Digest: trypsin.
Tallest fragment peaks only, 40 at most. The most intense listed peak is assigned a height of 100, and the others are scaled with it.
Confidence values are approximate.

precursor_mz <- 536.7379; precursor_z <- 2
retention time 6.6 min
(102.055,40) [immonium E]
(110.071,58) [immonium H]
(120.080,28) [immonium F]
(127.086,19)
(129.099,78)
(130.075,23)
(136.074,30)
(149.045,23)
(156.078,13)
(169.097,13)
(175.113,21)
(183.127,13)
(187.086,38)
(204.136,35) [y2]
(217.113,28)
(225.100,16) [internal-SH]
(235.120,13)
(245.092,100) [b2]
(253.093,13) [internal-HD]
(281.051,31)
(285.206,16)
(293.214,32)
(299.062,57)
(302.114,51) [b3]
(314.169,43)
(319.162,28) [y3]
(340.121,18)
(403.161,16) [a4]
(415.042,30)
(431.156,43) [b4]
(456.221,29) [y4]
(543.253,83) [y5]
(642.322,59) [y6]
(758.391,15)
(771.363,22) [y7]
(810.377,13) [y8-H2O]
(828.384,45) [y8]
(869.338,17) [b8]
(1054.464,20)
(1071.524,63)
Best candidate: FD(-h2o)GEVSHDGK (90%)
Molecular formula: C46H65N13O17; Error: -0.8 ppm; Cleavages seen: 7 of 9; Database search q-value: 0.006; Neutral mass: 1071.461 Da; Stretches of unproven order: F1-D2, G9-K10